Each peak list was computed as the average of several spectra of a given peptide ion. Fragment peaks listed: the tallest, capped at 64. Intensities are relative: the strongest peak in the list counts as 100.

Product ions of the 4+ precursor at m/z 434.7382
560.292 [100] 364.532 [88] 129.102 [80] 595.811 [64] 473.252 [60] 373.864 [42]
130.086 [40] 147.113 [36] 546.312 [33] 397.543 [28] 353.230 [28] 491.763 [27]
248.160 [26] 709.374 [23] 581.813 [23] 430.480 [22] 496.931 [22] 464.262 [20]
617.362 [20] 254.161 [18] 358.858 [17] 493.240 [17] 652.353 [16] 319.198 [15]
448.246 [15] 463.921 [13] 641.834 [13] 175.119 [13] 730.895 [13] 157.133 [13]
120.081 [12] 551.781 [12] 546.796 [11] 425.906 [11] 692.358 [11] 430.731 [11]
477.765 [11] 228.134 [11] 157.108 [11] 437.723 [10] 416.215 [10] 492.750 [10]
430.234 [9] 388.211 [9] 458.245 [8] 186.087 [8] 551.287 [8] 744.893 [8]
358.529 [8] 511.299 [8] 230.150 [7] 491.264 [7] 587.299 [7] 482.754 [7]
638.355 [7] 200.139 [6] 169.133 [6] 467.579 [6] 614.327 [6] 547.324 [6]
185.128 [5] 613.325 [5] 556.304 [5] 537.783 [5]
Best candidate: RPVTGNNRSHALNATK
Probability: 99%
Lower-ranked matches: n/a
Mods: none
Formula: C71H122N28O23
Protein match: Large ribosomal subunit protein bL28 (rpmB, P0A7M2)
Position in protein: 11-26
Stretches of unproven order: R1-P2, N7-R8
Peaks accounted for:
y1 147.11
y2 248.16
y3 319.20
y6 617.36
y10++ 556.30
y11++ 613.33
y12++ 641.83
y13++ 692.36
b2 254.16
b3 353.23
b5 511.30
b8++ 448.25
b9++ 491.76
b10++ 560.29
b10+++ 373.86
b11++ 595.81
b11+++ 397.54
b12++ 652.35
b13++ 709.37
b13+++ 473.25
b14++ 744.89
b14+++ 496.93
y1-H2O 129.10
y1-NH3 130.09
y2-H2O 230.15
y4-NH3 416.22
b9-H2O++ 482.75
b10-H2O++ 551.29
b10-NH3++ 551.78
b11-NH3++ 587.30
prec-H2O++++ 430.23
prec-NH3++++ 430.48
int(AL-CO) 157.13
int(AL) 185.13
int(NA) 186.09
int(LN-CO) 200.14
int(LN) 228.13
prec-NH3++++ 13C 430.73

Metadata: Taxon: Escherichia coli. Fragmentation was done with HCD.